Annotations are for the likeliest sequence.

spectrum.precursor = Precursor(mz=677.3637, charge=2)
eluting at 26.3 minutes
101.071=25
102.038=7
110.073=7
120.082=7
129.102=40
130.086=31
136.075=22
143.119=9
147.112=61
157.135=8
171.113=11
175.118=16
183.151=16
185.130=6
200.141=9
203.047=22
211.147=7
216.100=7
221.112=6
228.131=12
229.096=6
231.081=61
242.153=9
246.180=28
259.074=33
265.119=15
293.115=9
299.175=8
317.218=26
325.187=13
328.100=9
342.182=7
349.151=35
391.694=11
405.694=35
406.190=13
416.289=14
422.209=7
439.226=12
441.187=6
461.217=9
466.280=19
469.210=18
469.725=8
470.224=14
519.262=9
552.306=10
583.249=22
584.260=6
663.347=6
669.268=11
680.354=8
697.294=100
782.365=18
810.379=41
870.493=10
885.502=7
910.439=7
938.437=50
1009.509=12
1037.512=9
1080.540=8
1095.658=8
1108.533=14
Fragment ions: 147.11 is y1; 246.18 is y2; 317.22 is y3; 416.29 is y4; 885.50 is y8; 1095.66 is y10; 259.07 is b2; 469.21 is b4; 583.25 is b5; 697.29 is b6; 810.38 is b7; 938.44 is b8; 1037.51 is b9; 1108.53 is b10; 129.10 is y1-H2O; 130.09 is y1-NH3; 231.08 is a2; 910.44 is a8; 1009.51 is a9; 143.12 is int. VA-CO; 171.11 is int. VA; 325.19 is int. PLN; 439.23 is int. PLNN; 101.07 is imm(Q)
Proposed sequence: M(ox)E(-h2o)PLNNLQVAVK (0.90)
Theoretical neutral mass: 1352.7122 Da

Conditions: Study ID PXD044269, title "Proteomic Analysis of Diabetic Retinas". Sample source (organism): Mus musculus. The study asks how diabetes changes the retinal proteome and O-glycoproteome in mice. Retinas from streptozotocin-induced diabetic and vehicle-treated control mice were taken 12 weeks after injection and analysed by global GeLC-MS/MS proteomics, with a separate O-glycan enriched workflow. Experimental condition: strain: C57BL/6J; material: retina; extract: global proteome (no glycan enrichment). Protein digestion was performed with trypsin. MS/MS on LTQ Orbitrap Velos, fragmentation by HCD.